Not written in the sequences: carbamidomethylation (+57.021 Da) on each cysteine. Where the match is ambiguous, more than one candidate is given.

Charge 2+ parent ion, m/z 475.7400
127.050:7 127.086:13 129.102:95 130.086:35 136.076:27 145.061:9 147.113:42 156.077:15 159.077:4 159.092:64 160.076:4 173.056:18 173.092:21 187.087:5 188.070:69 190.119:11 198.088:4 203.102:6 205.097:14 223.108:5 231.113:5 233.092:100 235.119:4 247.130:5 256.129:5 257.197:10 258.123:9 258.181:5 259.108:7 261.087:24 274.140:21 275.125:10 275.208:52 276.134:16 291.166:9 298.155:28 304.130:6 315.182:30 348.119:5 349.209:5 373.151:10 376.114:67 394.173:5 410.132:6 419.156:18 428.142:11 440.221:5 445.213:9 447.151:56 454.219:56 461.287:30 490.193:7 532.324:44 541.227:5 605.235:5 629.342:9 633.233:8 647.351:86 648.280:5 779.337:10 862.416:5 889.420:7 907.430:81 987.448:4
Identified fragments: 147.11: y1, 275.21: y2, 461.29: y3, 532.32: y4, 629.34: y5, 440.22: y7²⁺, 159.08: b2, 419.16: b4, 490.19: b5, 129.10: y1-H2O, 130.09: y1-NH3, 257.20: y2-H2O, 258.18: y2-NH3, 862.42: y7-NH3, 304.13: b3-H2O, 394.17: b7-NH3²⁺, 348.12: internal SYD(-h2o), 136.08: immonium Y, 159.09: immonium W
Putative IDs:
1) ASYD(-h2o)AWKK (confidence 60%)
2) AS(-h2o)YDAWKK (confidence 20%)
3) something else (confidence 20%)
The site of the modification is ambiguous.
Neutral mass: 949.465 Da

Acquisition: The proteins had been digested by trypsin. Acquisition: HCD on Orbitrap Exploris 480.